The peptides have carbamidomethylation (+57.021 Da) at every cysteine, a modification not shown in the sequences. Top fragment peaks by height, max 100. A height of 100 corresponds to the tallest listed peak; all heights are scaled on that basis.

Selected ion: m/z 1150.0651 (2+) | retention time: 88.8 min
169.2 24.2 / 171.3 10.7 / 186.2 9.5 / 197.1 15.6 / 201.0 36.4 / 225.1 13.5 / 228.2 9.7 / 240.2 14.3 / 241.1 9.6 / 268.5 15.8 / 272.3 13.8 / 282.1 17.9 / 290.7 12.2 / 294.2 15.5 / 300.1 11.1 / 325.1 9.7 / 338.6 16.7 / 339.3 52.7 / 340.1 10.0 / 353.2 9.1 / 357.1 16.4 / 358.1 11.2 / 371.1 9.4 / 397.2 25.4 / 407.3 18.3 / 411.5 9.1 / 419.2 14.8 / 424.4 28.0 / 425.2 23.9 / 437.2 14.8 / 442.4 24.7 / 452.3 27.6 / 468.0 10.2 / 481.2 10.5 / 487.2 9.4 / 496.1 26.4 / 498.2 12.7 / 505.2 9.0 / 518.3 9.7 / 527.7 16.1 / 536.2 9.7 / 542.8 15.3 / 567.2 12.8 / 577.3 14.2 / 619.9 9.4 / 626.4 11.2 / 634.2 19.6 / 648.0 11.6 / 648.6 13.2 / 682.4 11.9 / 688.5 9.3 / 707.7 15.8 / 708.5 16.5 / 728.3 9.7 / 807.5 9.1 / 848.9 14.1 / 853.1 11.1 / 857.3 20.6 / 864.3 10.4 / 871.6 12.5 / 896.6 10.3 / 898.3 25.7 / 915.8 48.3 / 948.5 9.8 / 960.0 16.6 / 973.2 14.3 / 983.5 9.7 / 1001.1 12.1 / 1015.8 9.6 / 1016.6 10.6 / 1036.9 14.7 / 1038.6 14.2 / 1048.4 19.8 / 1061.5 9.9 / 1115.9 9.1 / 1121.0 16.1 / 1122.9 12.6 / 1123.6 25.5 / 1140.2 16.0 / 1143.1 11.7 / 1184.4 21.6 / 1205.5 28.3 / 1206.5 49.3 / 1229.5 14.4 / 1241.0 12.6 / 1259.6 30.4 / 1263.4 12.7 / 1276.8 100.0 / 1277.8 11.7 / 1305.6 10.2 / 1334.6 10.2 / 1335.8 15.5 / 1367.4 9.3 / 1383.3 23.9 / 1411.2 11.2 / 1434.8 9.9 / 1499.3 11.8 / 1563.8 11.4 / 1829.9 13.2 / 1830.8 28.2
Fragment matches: 272.3 [y_2], 419.2 [y_3], 518.3 [y_4], 807.5 [y_6], 1205.5 [y_10], 1334.6 [y_11], 1829.9 [y_16], 915.8 [y_16²⁺], 171.3 [b_2], 371.1 [b_4], 567.2 [b_6], 353.2 [b_4-H2O], 452.3 [b_5-H2O], 442.4 [a_5]
Peptide candidates:
* LGLSVPVAEVEPDDACEVFPR (prob. 0.90)
Mods: only the fixed ones
Molecular formula: C101H159N25O34S
Error: -2.0 ppm
Share of listed intensity explained: 15%
Bonds covered: 10 of 20
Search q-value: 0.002
Taxon: Methylorubrum extorquens
Residues the ladder does not order: L1-G2, L3-S4, V7-V10, P12-A15, C16-E17, P20-R21

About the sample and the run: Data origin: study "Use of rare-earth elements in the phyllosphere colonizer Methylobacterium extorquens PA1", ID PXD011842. Taxon: Methylorubrum extorquens PA1. Sample conditions: strain: PA1; material: bacterial cells; setting: in planta (Arabidopsis thaliana phyllosphere). Digestion protease: trypsin. Instrument used: Orbitrap Fusion. Fragmentation used: HCD. Fragments were measured at unit resolution, so match them within 0.5 m/z.